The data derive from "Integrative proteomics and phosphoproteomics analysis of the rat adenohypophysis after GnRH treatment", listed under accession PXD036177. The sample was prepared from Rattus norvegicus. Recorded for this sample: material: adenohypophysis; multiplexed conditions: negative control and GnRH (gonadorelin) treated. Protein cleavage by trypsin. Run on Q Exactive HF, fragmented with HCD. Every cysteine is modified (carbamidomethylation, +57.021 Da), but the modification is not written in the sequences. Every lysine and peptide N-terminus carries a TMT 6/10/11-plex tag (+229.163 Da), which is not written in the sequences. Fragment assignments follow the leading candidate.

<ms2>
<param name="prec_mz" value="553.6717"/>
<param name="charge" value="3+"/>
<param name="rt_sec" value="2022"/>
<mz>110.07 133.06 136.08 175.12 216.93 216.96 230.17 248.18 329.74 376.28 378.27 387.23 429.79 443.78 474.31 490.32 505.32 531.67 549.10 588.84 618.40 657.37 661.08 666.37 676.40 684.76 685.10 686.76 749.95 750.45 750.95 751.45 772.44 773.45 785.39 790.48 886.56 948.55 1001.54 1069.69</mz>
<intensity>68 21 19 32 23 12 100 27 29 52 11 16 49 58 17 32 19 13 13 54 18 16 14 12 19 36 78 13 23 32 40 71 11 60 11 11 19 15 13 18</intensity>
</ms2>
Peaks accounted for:
376.28 y_1 +K
490.32 y_2 +N
676.40 y_3 +W
773.45 y_4 +P
387.23 y_4(2+)
1001.54 y_6 +PM
329.74 b_2(2+) +KA
378.27 b_3(2+) +P
886.56 b_4 +M
443.78 b_4(2+)
230.17 whole tag
Top candidate: KAPMPWNK, probability 99%
Molecular formula: C69[13C]12H130N15[15N]3O16S
Explained intensity: 34%
Bonds covered: 6 of 7
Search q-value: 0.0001
From protein: tRNA (cytosine(34)-C(5))-methyltransferase (Nsun2, D4A3S8)
Protein positions: 455-462
Taxon: Rattus norvegicus